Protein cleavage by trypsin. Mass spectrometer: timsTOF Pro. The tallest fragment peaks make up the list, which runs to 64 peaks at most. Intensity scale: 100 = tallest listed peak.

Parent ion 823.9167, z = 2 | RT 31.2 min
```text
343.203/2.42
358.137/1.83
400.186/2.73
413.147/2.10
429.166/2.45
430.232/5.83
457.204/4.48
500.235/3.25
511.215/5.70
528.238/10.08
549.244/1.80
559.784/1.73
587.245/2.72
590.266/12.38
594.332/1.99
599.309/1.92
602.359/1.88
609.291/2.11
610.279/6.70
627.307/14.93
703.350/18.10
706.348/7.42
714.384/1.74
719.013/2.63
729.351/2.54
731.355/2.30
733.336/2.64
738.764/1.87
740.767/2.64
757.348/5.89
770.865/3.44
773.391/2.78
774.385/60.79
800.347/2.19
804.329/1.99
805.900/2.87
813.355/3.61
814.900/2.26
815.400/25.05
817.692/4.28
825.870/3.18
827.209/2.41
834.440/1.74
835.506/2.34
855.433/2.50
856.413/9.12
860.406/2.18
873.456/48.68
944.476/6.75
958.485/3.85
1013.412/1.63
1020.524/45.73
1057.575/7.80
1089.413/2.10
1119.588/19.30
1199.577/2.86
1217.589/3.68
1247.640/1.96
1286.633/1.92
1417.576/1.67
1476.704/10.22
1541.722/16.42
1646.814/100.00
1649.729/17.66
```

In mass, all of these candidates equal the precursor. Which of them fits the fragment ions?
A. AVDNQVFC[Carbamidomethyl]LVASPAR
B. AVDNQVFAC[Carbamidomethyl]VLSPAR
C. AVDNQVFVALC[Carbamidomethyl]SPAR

Candidate C. How many b and y ions does each candidate match? 11 for A, 11 for B and 15 for C.

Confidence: 0.99
Matched peaks: 343.20 [y3], 400.19 [b4], 430.23 [y4], 457.20 [internal VDNQ], 511.22 [b5-NH3], 528.24 [b5], 590.27 [y5], 599.31 [a6], 609.29 [b6-H2O], 610.28 [b6-NH3], 627.31 [b6], 703.35 [y6], 757.35 [b7-NH3], 774.39 [b7], 814.90 [prec-H2O++], 815.40 [prec-NH3++], 855.43 [b8-H2O], 856.41 [b8-NH3], 873.46 [b8], 944.48 [b9], 1020.52 [y9], 1057.58 [b10], 1119.59 [y10], 1199.58 [b11-H2O], 1217.59 [b11], 1247.64 [y11], 1286.63 [b12-H2O], 1476.70 [y13], 1646.81 [prec]